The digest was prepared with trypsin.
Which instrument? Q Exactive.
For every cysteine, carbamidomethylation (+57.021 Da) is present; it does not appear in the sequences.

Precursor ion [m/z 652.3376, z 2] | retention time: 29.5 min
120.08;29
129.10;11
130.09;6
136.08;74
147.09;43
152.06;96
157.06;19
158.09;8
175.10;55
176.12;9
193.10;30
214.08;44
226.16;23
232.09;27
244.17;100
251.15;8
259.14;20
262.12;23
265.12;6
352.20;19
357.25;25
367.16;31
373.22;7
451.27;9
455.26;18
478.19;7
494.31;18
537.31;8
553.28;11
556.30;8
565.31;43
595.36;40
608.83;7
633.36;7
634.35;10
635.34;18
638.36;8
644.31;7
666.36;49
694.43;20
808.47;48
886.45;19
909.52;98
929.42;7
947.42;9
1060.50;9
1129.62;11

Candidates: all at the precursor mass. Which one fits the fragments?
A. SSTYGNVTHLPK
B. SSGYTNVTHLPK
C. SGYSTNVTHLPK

SSGYTNVTHLPK, labeled B. b and y ions matched to peaks: 10 for A, 13 for B and 10 for C.

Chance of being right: 99%
Peaks accounted for:
ion	m/z
y2	244.17
y8	909.52
imm(Y)	136.08
y7	808.47
b3-H2O	214.08
y10²⁺	565.31
y5	595.36
b3	232.09
y3	357.25
y2-H2O	226.16
y6	694.43
b2-H2O	157.06
internal-THL	352.20
y8²⁺	455.26
y4	494.31
y1-H2O	129.10
y10	1129.62
b10	1060.50
b9	947.42
internal-VTHL	451.27
internal-HL	251.15
y10-H2O²⁺	556.30
b9-H2O	929.42
b5-H2O	478.19
y1-NH3	130.09
internal-YT	265.12